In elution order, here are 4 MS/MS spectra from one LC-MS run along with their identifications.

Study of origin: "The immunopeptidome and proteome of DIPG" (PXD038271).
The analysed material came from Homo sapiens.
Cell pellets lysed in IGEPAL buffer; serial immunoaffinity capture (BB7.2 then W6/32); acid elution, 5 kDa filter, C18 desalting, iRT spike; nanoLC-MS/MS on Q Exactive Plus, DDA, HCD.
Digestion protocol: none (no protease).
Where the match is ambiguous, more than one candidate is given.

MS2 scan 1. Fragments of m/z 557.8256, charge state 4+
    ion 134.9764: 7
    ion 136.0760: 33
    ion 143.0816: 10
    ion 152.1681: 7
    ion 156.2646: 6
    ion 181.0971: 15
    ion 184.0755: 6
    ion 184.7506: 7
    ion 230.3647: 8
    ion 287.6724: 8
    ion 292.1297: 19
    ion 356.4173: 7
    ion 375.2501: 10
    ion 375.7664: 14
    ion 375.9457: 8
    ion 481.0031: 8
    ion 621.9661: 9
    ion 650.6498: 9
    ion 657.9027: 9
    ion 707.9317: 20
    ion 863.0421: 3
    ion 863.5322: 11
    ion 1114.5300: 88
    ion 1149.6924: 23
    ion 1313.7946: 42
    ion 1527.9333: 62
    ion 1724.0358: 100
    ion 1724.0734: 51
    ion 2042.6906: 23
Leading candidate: YQAAAPVLTPAKVTGKSKKRN
Reliability: 90%
Calculated mass: 2227.2801 Da
Assigned peaks: 1724.04 -> y16, 1527.93 -> y14, 1313.79 -> y12, 136.08 -> immonium Y, 707.93 -> y13^2, 292.13 -> b2, 143.08 -> int(AA)

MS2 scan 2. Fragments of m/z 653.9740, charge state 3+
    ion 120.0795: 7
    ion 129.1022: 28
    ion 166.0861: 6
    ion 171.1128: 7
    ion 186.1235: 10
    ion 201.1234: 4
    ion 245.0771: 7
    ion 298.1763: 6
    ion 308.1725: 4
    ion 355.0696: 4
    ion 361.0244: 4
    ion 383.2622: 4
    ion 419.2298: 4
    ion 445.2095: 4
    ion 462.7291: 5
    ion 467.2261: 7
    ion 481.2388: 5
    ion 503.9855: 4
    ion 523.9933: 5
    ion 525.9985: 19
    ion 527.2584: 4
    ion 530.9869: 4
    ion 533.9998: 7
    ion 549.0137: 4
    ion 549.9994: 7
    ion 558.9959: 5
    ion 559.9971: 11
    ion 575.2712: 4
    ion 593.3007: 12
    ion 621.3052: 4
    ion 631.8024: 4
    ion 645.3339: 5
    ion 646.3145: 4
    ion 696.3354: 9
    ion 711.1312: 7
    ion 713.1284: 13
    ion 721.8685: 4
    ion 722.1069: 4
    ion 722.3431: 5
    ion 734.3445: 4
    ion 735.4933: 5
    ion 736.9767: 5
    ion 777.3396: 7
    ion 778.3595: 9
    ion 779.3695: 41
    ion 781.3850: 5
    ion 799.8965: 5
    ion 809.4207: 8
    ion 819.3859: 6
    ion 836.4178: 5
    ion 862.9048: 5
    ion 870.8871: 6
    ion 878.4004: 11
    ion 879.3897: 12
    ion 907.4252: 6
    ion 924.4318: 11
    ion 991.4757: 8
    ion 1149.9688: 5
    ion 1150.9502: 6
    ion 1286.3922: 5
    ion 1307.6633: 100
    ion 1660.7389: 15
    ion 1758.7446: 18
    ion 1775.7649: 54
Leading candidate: LTHEASGLDEQGEAREAF
Reliability: 99%
Calculated mass: 1958.8970 Da
Assigned peaks: 779.37 -> y7, 593.30 -> y5, 924.43 -> b9, 696.34 -> b7, 809.42 -> b8, 120.08 -> immonium F, 907.43 -> y8, 166.09 -> y1, 481.24 -> b4, 462.73 -> b9^2, 722.34 -> y6, 621.31 -> b6-H2O, 445.21 -> y8-H2O^2

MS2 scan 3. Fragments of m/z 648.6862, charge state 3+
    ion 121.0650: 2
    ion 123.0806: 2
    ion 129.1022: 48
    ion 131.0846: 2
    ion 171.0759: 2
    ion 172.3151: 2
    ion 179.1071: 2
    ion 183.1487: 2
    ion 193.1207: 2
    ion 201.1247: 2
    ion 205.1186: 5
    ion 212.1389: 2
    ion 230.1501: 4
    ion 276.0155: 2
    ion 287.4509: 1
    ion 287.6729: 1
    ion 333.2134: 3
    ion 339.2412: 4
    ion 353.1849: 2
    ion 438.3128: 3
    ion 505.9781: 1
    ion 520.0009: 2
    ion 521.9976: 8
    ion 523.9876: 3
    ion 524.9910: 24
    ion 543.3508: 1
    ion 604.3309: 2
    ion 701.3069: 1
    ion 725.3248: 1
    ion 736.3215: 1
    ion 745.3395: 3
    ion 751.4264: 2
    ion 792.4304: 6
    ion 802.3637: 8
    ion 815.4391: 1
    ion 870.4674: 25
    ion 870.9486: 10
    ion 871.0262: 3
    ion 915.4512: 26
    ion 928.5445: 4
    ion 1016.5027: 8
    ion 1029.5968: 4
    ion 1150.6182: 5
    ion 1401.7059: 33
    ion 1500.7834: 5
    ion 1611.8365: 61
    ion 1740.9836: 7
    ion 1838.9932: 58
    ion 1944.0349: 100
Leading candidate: SDRADLSGITKEQPLKVS
Reliability: 90%
Calculated mass: 1943.0324 Da
Assigned peaks: 1944.03 -> precursor, 1611.84 -> b15, 1838.99 -> b17, 1401.71 -> b13, 915.45 -> b9, 870.47 -> b16^2, 1016.50 -> b10, 802.36 -> b8, 205.12 -> y2, 928.54 -> y8, 230.15 -> int(TK), 339.24 -> int(PLK), 1029.60 -> y9, 333.21 -> y3, 745.34 -> b7, 201.12 -> int(LS), 212.14 -> int(TK-H2O), 543.35 -> y5

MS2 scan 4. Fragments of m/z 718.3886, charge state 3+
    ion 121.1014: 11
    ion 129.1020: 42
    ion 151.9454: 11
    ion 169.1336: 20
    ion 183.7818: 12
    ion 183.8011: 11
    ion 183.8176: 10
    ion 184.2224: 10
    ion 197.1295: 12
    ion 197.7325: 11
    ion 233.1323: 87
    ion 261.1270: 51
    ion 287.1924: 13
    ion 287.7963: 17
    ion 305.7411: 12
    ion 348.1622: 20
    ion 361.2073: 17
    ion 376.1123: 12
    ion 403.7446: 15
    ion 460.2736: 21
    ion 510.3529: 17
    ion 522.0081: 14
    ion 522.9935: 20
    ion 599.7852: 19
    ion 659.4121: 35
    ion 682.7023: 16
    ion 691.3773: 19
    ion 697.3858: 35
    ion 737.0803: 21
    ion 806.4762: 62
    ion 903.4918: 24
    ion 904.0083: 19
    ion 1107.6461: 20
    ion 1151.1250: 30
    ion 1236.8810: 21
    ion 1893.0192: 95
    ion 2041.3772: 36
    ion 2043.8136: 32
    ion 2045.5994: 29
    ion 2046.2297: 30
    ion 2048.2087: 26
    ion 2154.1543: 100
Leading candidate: M[Oxidation]LSAEEKAAVTSLFAKVKVD
Reliability: 90%
Calculated mass: 2152.1450 Da
Assigned peaks: 1893.02 -> y18, 233.13 -> a2, 806.48 -> y7, 261.13 -> b2, 659.41 -> y6, 903.49 -> y17^2, 460.27 -> y4, 1107.65 -> y10, 348.16 -> b3, 361.21 -> y3, 403.74 -> y7^2, 197.13 -> b2-CH4SO